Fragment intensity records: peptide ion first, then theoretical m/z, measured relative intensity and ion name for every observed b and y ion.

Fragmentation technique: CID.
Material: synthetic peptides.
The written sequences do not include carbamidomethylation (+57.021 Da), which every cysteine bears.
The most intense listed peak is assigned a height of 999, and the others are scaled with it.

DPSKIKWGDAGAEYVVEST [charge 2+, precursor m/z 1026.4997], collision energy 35
428.214	20	b4+
541.298	50	b5+
669.393	30	b6+
697.340	20	y6+
759.865	20	b14++
809.399	120	b15++
826.383	10	y7+
855.472	20	b7+
858.933	170	b16++
876.944	30	y16++
912.494	80	b8+
920.460	90	y17++
923.455	220	b17++
966.971	190	b18++
968.986	999	y18++
1098.558	30	b10+
1155.579	10	b11+
1197.527	20	y12+
1226.616	20	b12+
1355.659	40	b13+
1383.606	50	y13+
1511.701	30	y14+
1518.722	20	b14+
1617.791	40	b15+
1624.785	20	y15+

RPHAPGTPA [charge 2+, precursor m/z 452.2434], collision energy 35
187.108	759	y2+
254.161	779	b2+
288.155	20	y3+
308.669	10	b6++
345.177	10	y4+
359.193	90	b7++
374.193	400	y8++
391.220	80	b3+
407.720	40	b8++
442.230	360	y5+
462.257	290	b4+
513.267	40	y6+
559.310	10	b5+
616.331	20	b6+
650.326	519	y7+
717.379	999	b7+

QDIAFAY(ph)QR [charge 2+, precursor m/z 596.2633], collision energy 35
175.119	10	y1+
244.093	80	b2+
303.178	90	y2+
357.177	190	b3+
382.660	100	y5++
418.179	200	y6++
428.214	130	b4+
474.721	50	y7++
532.234	20	y8++
546.207	539	y3+
575.282	120	b5+
617.244	999	y4+
646.320	50	b6+
764.313	939	y5+
835.350	569	y6+
889.349	20	b7+
948.434	130	y7+
1017.408	20	b8+
1063.461	20	y8+

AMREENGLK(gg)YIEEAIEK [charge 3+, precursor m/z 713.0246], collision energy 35
276.155	70	y2+
295.163	10	y5++
359.186	60	b3+
359.685	20	y6++
366.161	20	b6++
389.239	80	y3+
394.671	10	b7++
416.227	10	y7++
451.213	20	b8++
460.277	140	y4+
488.229	60	b4+
497.758	30	y8++
572.282	480	b9++
589.319	210	y5+
617.271	220	b5+
618.827	669	y9++
653.814	170	b10++
675.369	979	y10++
703.880	230	y11++
718.362	200	y6+
731.314	180	b6+
760.901	70	y12++
774.877	120	b12++
788.336	190	b7+
825.423	40	y13++
831.446	639	y7+
839.399	90	b13++
874.917	130	b14++
889.944	40	y14++
901.420	909	b8+
931.459	150	b15++
967.995	30	y15++
994.509	999	y8+
995.981	500	b16++
1143.557	60	b9+
1236.647	110	y9+
1306.621	10	b10+

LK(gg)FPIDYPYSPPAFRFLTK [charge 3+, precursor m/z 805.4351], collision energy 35
356.229	270	b2+
357.221	50	b5++
361.245	10	y3+
441.763	20	y7++
490.290	50	y8++
496.266	10	b7++
503.298	529	b3+
508.313	20	y4+
538.816	190	y9++
544.792	30	b8++
582.332	110	y10++
600.350	50	b4+
626.324	20	b9++
664.414	30	y5+
669.840	20	b10++
712.390	250	y12++
713.434	110	b5+
718.366	20	b11++
793.922	959	y13++
811.482	30	y6+
828.461	220	b6+
851.435	150	y14++
882.520	30	y7+
907.977	50	y15++
956.504	999	y16++
979.572	100	y8+
991.525	140	b7+
1027.530	20	b16++
1030.038	60	y17++
1076.625	260	y9+
1084.072	30	b17++
1088.578	10	b8+
1134.596	60	b18++
1151.107	20	y18++
1163.657	60	y10+
1251.641	30	b9+
1326.720	30	y11+
1338.673	50	b10+
1423.773	60	y12+
1586.837	30	y13+

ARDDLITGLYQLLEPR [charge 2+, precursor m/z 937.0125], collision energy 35
272.172	190	y2+
343.172	100	b3+
401.214	30	y3+
458.199	470	b4+
514.298	30	y4+
559.796	10	b10++
571.283	80	b5+
623.825	50	b11++
627.382	50	y5+
680.367	40	b12++
684.367	90	b6+
736.909	20	b13++
755.441	70	y6+
765.930	20	y13++
785.415	50	b7+
801.430	270	b14++
823.443	10	y14++
842.437	80	b8+
849.957	10	b15++
901.494	60	y15++
918.504	190	y7+
955.521	80	b9+
1031.588	70	y8+
1088.610	230	y9+
1118.584	70	b10+
1189.658	360	y10+
1246.643	90	b11+
1302.742	190	y11+
1359.727	70	b12+
1415.826	759	y12+
1472.811	130	b13+
1530.853	140	y13+
1601.853	999	b14+
1645.880	100	y14+
1698.906	20	b15+

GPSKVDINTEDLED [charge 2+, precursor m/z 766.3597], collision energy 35
263.087	100	y2+
370.208	100	b4+
376.171	120	y3+
456.743	10	b9++
469.277	130	b5+
491.198	100	y4+
521.264	40	b10++
578.778	140	b11++
584.304	270	b6+
620.241	150	y5+
635.320	230	b12++
689.323	90	y12++
697.388	999	b7+
699.841	609	b13++
721.289	460	y6+
737.849	130	y13++
811.431	320	b8+
835.332	430	y7+
912.479	230	b9+
948.416	150	y8+
1041.521	380	b10+
1063.443	100	y9+
1156.548	320	b11+
1162.511	60	y10+
1269.632	500	b12+
1290.606	20	y11+
1377.638	20	y12+

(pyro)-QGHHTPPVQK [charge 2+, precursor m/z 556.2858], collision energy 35
275.171	100	y2+
306.120	110	b3+
369.670	70	b7++
374.240	30	y3+
403.730	90	y7++
419.204	20	b8++
443.179	180	b4+
471.293	60	y4+
472.259	80	y8++
483.233	170	b9++
500.770	50	y9++
544.226	839	b5+
568.345	999	y5+
641.279	50	b6+
669.393	390	y6+
738.332	10	b7+
806.452	110	y7+
837.400	160	b8+
965.459	250	b9+

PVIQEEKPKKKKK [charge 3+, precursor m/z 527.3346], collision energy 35
197.128	97	b2+
310.213	32	b3+
378.776	32	y6++
438.271	16	b4+
442.824	81	y7++
507.345	113	y8++
567.314	48	b5+
571.866	48	y9++
589.351	16	b10++
635.896	129	y10++
653.398	113	b11++
659.493	16	y5+
692.438	999	y11++
696.356	64	b6+
717.446	387	b12++
741.972	177	y12++
756.545	32	y6+

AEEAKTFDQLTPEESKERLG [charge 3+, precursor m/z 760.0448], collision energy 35
301.685	20	y5++
330.130	40	b3+
345.224	60	y3+
401.167	70	b4+
409.722	10	y7++
446.706	20	b8++
474.267	100	y4+
510.735	30	b9++
522.770	789	y9++
529.262	50	b5+
567.277	40	b10++
573.293	140	y10++
602.362	70	y5+
617.801	140	b11++
629.836	80	y11++
630.309	90	b6+
666.328	80	b12++
689.394	170	y6+
693.865	450	y12++
730.849	80	b13++
751.378	200	y13++
777.378	40	b7+
795.370	10	b14++
818.437	150	y7+
824.912	120	y14++
838.886	20	b15++
875.436	500	y15++
892.405	260	b8+
939.484	180	y16++
947.479	70	y8+
967.455	50	b17++
975.002	100	y17++
1020.463	170	b9+
1039.524	70	y18++
1044.532	999	y9+
1045.505	410	b18++
1102.047	10	b19++
1133.547	100	b10+
1145.580	120	y10+
1234.595	170	b11+
1258.664	50	y11+
1386.722	10	y12+

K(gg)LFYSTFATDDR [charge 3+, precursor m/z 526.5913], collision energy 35
175.119	30	y1+
253.614	40	y4++
289.132	100	y5++
290.146	140	y2+
333.684	10	b4++
356.229	80	b2+
362.667	430	y6++
377.200	30	b5++
405.173	410	y3+
413.190	110	y7++
427.724	120	b6++
456.707	40	y8++
501.258	669	b7++
503.298	80	b3+
506.221	999	y4+
536.777	190	b8++
577.258	819	y5+
587.301	290	b9++
611.772	50	y10++
644.814	70	b10++
666.361	70	b4+
668.314	20	y11++
702.328	30	b11++
724.326	210	y6+
753.393	120	b5+
825.374	40	y7+
854.441	370	b6+
1001.509	80	b7+
1072.546	10	b8+

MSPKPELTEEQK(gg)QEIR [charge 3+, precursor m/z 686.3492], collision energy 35
219.080	52	b2+
222.617	10	b4++
271.144	21	b5++
288.203	344	y2+
316.133	21	b3+
392.207	83	b7++
394.225	114	y5++
417.246	260	y3+
442.731	42	b8++
444.228	31	b4+
458.254	104	y6++
507.252	73	b9++
522.775	167	y7++
541.280	42	b5+
545.304	520	y4+
571.774	167	b10++
587.297	125	y8++
635.803	146	b11++
637.820	135	y9++
670.323	167	b6+
694.362	42	y10++
756.872	302	b12++
758.884	73	y11++
783.407	94	b7+
787.442	479	y5+
807.410	999	y12++
820.901	94	b13++
871.458	104	y13++
884.455	73	b8+
885.422	468	b14++
915.501	271	y6+
919.984	447	y14++
941.964	697	b15++
963.500	218	y15++
1013.497	135	b9+
1044.543	104	y7+
1142.540	62	b10+
1173.586	42	y8+
1270.598	73	b11+
1274.634	10	y9+
1613.813	10	y12+